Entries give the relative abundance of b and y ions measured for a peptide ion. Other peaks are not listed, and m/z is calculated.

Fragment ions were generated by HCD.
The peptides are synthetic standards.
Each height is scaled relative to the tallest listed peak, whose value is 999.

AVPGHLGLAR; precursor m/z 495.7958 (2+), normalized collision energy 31
171.113[40] b2
175.119[50] y1
246.156[10] y2
333.706[280] y6^2
362.217[110] y7^2
410.743[999] y8^2
416.262[210] y4
460.277[20] y9^2
462.246[10] b5
529.346[170] y5
666.405[50] y6
723.426[100] y7
820.479[340] y8

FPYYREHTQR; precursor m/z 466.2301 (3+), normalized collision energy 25
175.119[14] y1
245.128[56] b2
404.225[14] y3
495.249[155] y7^2
576.781[788] y8^2
625.307[999] y9^2

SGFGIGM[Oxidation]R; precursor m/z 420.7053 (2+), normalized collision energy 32
145.061[149] b2
175.119[135] y1
246.634[40] y4^2
292.129[81] b3
322.154[27] y2
348.679[67] y6^2
349.151[108] b4
379.176[580] y3
492.260[243] y4
549.281[999] y5
696.350[95] y6
753.371[40] y7

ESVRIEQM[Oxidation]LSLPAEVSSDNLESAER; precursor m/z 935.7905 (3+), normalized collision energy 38
175.119[758] y1
375.199[110] y3
462.231[505] y4
472.251[121] b4
495.240[143] b8^2
585.336[121] b5
591.273[296] y5
704.357[110] y6
714.378[329] b6
818.400[626] y7
842.437[362] b7
933.427[187] y8
989.472[176] b8
1020.459[406] y9
1107.491[999] y10
1172.570[143] b21^2
1189.588[198] b10
1206.560[362] y11
1302.672[263] b11
1335.602[132] y12
1503.692[351] y14

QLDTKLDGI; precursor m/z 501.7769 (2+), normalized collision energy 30
132.102[703] y1
189.123[500] y2
242.150[122] b2
304.150[143] y3
381.206[102] y7^2
417.234[153] y4
436.230[245] b8^2
545.329[398] y5
646.377[438] y6
761.404[999] y7

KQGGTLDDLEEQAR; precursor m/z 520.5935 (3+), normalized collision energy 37
175.119[210] y1
246.156[150] y2
257.161[40] b2
314.182[10] b3
371.204[20] b4
374.215[280] y3
408.198[20] b8^2
472.251[200] b5
503.257[789] y4
585.336[140] b6
632.300[999] y5
700.362[130] b7
745.384[150] y6
815.389[579] b8
860.411[110] y7
928.473[50] b9
975.438[60] y8
1057.516[10] b10

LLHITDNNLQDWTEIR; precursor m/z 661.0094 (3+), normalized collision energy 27
175.119[100] y1
227.175[40] b2
288.203[180] y2
352.690[40] y5^2
364.234[150] b3
417.246[180] y3
461.243[310] b8^2
474.233[70] y7^2
477.318[110] b4
517.785[150] b9^2
518.293[450] y4
530.775[30] y8^2
578.366[50] b5
581.814[20] b10^2
639.328[40] b11^2
693.393[70] b6
704.373[450] y5
732.367[30] b12^2
807.436[180] b7
819.400[999] y6
921.479[819] b8
947.458[929] y7
1034.563[210] b9
1060.542[80] y8
1277.648[50] b11

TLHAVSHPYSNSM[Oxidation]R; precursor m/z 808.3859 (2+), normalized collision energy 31
175.119[130] y1
352.198[889] b3
423.235[709] b4
522.303[440] b5
609.336[280] b6
610.261[80] y5
632.791[130] y11^2
701.320[819] y12^2
746.394[240] b7
757.862[80] y13^2
773.325[100] y6
870.377[999] y7
1006.510[80] b9
1007.436[340] y8
1094.468[709] y9
1193.537[350] y10
1264.574[310] y11

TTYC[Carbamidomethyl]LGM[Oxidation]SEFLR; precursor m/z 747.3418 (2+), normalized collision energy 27
175.119[60] y1
203.103[200] b2
288.203[70] y2
366.166[40] b3
435.271[110] y3
526.197[120] b4
564.314[50] y4
564.762[190] y9^2
639.281[40] b5
646.294[350] y10^2
651.346[190] y5
696.302[10] b6
696.818[30] y11^2
798.381[120] y6
843.338[10] b7
855.403[999] y7
968.487[599] y8
1128.518[480] y9
1291.581[240] y10
1392.629[10] y11

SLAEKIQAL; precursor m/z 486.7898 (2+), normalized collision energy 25
132.102[460] y1
201.123[440] b2
203.139[130] y2
272.160[70] b3
331.198[20] y3
385.724[10] b7^2
386.732[40] y7^2
401.203[30] b4
421.243[100] b8^2
443.274[40] y8^2
444.282[20] y4
529.298[10] b5
572.377[80] y5
642.382[60] b6
701.419[170] y6
770.441[130] b7
772.456[999] y7
841.478[240] b8